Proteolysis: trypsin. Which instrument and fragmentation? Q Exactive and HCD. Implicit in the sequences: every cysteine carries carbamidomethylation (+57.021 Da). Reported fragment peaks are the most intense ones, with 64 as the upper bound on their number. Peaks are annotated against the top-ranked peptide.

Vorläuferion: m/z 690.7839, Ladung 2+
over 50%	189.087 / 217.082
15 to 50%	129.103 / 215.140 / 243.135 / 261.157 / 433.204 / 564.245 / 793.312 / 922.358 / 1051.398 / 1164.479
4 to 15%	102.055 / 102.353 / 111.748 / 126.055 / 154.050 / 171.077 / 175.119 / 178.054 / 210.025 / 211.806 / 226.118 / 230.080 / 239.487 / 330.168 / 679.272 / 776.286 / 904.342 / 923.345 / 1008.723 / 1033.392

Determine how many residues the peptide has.
Length: 12 residues.

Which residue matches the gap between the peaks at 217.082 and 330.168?
gap=113.086; residue=leucine or isoleucine (L/I); residue mass=113.084

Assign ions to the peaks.
- y2, 261.157
- y4, 433.204
- y5, 564.245
- y6, 679.272
- y7, 793.312
- y8, 922.358
- y9, 1051.398
- y10, 1164.479
- b2, 217.082
- b3, 330.168
- y1-H2O, 129.103
- y7-NH3, 776.286
- y8-H2O, 904.342
- y9-H2O, 1033.392
- a2, 189.087
- int EL-CO, 215.140
- int EL, 243.135
- immonium E, 102.055

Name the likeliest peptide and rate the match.
1. SELEENDMGDNK [99%]

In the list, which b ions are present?
b2 and b3.